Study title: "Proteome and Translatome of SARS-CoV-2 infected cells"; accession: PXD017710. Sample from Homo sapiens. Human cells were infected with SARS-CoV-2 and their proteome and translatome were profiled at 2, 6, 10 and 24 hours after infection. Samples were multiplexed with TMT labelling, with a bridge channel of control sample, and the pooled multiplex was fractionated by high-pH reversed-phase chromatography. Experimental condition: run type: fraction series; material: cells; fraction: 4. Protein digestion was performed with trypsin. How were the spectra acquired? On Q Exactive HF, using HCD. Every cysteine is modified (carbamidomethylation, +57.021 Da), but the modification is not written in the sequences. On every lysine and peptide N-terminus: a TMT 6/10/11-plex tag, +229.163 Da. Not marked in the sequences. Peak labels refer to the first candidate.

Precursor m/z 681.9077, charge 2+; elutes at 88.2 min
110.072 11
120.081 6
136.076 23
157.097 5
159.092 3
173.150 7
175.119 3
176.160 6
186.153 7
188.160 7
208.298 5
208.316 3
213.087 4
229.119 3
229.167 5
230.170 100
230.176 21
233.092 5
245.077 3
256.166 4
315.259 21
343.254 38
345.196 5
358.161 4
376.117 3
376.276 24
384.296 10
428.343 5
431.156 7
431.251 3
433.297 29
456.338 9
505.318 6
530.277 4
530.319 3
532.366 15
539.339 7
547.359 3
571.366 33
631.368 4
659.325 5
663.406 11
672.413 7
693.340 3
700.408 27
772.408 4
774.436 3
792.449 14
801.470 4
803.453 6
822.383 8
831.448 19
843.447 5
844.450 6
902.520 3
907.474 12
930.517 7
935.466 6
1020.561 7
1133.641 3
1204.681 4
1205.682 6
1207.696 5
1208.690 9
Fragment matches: y1 = 376.276 | y2 = 433.297 | y3 = 532.366 | y4 = 663.406 | y5 = 792.449 | y6 = 907.474 | y7 = 1020.561 | b1 = 343.254 | b2 = 456.338 | b3 = 571.366 | b4 = 700.408 | b5 = 831.448 | b6 = 930.517 | y5-H2O = 774.436 | a1 = 315.259 | a2 = 428.343 | a4 = 672.413 | a5 = 803.453 | a6 = 902.520 | int. VG = 157.097 | int. ID = 229.119 | int. DE = 245.077 | int. IDE = 358.161 | int. DEM = 376.117 | intact tag = 230.170
Call: LIDEMVGK
Confidence: 0.99
PTMs: only the fixed ones; Calculated mass: 1361.7994 Da; Mass error: +1.0 ppm; Share of listed intensity explained: 63%; Bond coverage: 7 of 7; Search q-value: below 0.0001; Protein match: Protein XRP2 (RP2, O75695); Position in protein: 253-260; Organism: Homo sapiens; Observed mass: 1361.801 Da; Order taken from the database: none